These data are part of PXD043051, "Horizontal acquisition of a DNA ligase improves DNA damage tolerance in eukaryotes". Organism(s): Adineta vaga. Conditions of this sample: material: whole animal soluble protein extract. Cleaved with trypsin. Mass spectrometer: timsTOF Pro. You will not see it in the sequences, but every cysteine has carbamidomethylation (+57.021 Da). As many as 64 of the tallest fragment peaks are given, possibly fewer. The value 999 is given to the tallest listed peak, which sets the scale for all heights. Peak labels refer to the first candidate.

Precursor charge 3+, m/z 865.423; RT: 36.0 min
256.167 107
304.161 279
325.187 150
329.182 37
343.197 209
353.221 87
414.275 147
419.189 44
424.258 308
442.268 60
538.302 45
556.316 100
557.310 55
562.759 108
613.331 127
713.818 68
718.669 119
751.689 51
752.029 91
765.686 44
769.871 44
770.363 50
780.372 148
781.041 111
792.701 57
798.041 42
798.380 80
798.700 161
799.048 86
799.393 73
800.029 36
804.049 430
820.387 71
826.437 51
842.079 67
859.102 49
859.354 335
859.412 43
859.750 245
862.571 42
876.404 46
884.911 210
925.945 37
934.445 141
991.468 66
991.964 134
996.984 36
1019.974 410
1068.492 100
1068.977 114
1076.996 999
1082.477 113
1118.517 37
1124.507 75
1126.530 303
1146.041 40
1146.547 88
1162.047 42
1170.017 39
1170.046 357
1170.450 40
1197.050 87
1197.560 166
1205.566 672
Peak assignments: 256.167 [b3] | 304.161 [y2] | 325.187 [b4-H2O] | 343.197 [b4] | 419.189 [y3] | 424.258 [b5-H2O] | 442.268 [b5] | 538.302 [b6-H2O] | 562.759 [y9^2+] | 613.331 [b7] | 769.871 [y13^2+] | 780.372 [y21^3+] | 804.049 [y22^3+] | 820.387 [y14^2+] | 826.437 [b9] | 859.354 [y7] | 859.412 [precursor-H2O^3+] | 859.750 [precursor-NH3^3+] | 876.404 [y15-NH3^2+] | 884.911 [y15^2+] | 934.445 [y16^2+] | 991.468 [y17^2+] | 991.964 [y17^2+ iso1] | 1019.974 [y18^2+] | 1068.492 [y19-NH3^2+] | 1076.996 [y19^2+] | 1124.507 [y9] | 1126.530 [y20^2+] | 1146.041 [b22^2+] | 1146.547 [b22^2+ iso1] | 1170.046 [y21^2+] | 1197.050 [y22-NH3^2+] | 1197.560 [y22-NH3^2+ iso1] | 1205.566 [y22^2+]
Assignment: AIASVNGNVETLSVDHKPNNDDER
Match probability: 99%
Alternatives: none found
Modified residues: none | Formula: C106H172N34O42 | Calculated monoisotopic mass: 2593.2368 Da | Explained intensity: 76% | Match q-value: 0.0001 | Measured neutral mass: 2593.247 Da | Order not fixed by the main ion series: A1-I2, L12-D15, H16-K17, P18-D21, E23-R24